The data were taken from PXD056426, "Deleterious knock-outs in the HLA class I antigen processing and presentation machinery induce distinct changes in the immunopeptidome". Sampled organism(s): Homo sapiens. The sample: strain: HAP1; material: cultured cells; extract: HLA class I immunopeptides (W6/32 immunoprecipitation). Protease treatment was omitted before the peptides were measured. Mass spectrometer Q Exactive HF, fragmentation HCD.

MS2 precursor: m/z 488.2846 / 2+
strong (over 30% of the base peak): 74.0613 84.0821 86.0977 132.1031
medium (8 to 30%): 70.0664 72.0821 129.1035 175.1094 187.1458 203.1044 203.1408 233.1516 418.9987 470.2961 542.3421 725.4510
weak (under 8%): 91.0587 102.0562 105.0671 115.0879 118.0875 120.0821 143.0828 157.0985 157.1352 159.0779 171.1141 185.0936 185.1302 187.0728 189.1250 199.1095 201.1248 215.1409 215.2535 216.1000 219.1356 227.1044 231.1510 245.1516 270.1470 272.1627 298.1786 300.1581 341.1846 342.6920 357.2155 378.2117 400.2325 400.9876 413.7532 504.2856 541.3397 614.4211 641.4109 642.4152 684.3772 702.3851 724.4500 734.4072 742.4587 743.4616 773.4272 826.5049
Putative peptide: KEVFPTAAL
Assignment confidence: high
Chemical formula: C46H74N10O13; Calculated monoisotopic mass: 974.5437 Da; Precursor mass error: +11.2 ppm; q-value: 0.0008; Protein: Pseudouridine-5'-phosphatase (PUDP, Q08623); Taxon: Homo sapiens; Precursor neutral mass: 974.555 Da; Residues whose order the peaks leave open: K1-V3, P5-T6
Labelled peaks: 86.0977 (L/I immonium), 132.1031 (y1), 74.0613 (T immonium), 84.0821 (K-NH3 immonium), 72.0821 (V immonium), 203.1408 (y2), 70.0664 (P immonium), 684.3772 (b6-H2O), 342.6920 (b6-H2O(2+)), 773.4272 (b7), 504.2856 (b4), 270.1470 (int PTA), 120.0821 (F immonium), 199.1095 (int PT), 341.1846 (int PTAA), 378.2117 (b7-H2O(2+)), 171.1141 (int PT-CO), 143.0828 (int AA), 115.0879 (int AA-CO), 185.1302 (y2-H2O), 102.0562 (E immonium), 702.3851 (b6), 357.2155 (b3)